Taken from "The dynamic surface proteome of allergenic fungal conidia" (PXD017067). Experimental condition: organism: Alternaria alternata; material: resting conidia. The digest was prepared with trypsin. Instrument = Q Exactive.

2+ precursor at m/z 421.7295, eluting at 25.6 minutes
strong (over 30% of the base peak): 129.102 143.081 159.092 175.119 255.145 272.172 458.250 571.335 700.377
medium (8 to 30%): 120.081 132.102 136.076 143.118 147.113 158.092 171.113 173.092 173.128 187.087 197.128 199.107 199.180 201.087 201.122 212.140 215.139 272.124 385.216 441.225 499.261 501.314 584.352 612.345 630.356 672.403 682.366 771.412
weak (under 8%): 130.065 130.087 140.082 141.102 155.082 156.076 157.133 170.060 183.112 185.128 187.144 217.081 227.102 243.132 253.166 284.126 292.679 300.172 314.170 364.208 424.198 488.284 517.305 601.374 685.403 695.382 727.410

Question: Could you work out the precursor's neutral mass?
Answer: 841.444 Da = 2 × (m/z − 1.00728).

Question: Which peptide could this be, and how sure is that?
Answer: {"AAELWPR": "very high"}

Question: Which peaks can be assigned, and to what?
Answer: 143.081 b2; 158.092 y1-NH3; 159.092 Imm-W; 173.092 int AE-CO; 175.119 y1; 201.087 int AE; 215.139 int EL-CO; 243.132 int EL; 255.145 y2-NH3; 272.124 b3; 272.172 y2; 300.172 int LW; 314.170 int AEL; 441.225 y3-NH3; 458.250 y3; 571.335 y4; 682.366 y5-H2O; 700.377 y5; 771.412 y6

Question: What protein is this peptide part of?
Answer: Ribosomal protein L14b/L23e (AA0117_g9041, A0A177DDQ4, Alternaria alternata), residues 126 to 132 (shared; other genes: 2).

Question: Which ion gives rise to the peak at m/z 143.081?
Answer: What appears at m/z 143.081 is b2, namely the first 2 residues (AA), charge 1+.

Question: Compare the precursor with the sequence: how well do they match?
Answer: Compared with the calculated m/z (421.7296), the error amounts to -0.2 ppm.